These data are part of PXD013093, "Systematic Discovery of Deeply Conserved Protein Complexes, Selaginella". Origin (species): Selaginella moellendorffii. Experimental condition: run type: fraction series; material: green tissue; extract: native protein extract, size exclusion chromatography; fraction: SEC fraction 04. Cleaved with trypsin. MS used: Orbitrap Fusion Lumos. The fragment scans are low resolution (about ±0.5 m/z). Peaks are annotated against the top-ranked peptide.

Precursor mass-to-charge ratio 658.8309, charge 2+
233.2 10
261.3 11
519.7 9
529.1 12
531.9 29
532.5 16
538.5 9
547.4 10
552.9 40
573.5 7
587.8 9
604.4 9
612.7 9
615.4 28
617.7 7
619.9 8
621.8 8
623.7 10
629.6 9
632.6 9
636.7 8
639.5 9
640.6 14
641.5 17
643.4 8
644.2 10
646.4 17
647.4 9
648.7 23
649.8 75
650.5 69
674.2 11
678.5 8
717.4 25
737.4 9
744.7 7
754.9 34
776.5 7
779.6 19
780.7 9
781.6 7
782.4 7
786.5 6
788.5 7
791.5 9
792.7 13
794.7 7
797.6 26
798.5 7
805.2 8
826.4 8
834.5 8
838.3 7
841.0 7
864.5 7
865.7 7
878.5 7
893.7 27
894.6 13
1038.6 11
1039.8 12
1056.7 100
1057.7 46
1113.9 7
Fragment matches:
m/z 547.4: y5
m/z 678.5: y6
m/z 779.6: y7
m/z 893.7: y8
m/z 1056.7: y9
m/z 529.1: y9++
m/z 261.3: b2
m/z 538.5: b4
m/z 639.5: b5
m/z 1113.9: b9
m/z 1038.6: y9-H2O
m/z 233.2: a2
m/z 649.8: prec-H2O++
m/z 780.7: y7 isotope
m/z 894.6: y8 isotope
m/z 1057.7: y9 isotope
Peptide matches:
1) FIYNTMTELGK | 98%
Modified residues: none
Chemical formula: C60H93N13O18S
Calculated mass: 1315.6482 Da
Explained intensity: 37%
Bonds covered: 6 of 10
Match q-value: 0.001
Neutral mass: 1315.647 Da
Residues whose order the peaks leave open: F1-I2, T7-L9, G10-K11